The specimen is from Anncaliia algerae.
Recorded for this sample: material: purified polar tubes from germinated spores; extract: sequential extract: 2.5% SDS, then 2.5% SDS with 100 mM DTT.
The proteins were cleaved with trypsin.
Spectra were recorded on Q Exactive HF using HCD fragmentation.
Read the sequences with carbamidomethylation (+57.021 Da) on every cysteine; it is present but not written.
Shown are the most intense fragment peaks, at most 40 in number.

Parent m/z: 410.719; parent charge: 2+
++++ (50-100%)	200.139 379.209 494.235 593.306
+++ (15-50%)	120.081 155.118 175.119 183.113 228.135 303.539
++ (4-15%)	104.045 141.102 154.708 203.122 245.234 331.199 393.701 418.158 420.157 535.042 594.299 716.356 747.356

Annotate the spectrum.
120.081 -> Imm-F, 175.119 -> y1, 200.139 -> a2, 228.135 -> b2, 379.209 -> y3, 494.235 -> y4, 593.306 -> y5

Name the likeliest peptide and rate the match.
1. NLVDGFR - very likely, 95%

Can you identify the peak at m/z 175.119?
The peak at m/z 175.119 is the ion y1, which here means the last residue (R), charge 1+.

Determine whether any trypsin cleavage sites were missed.
No site was missed.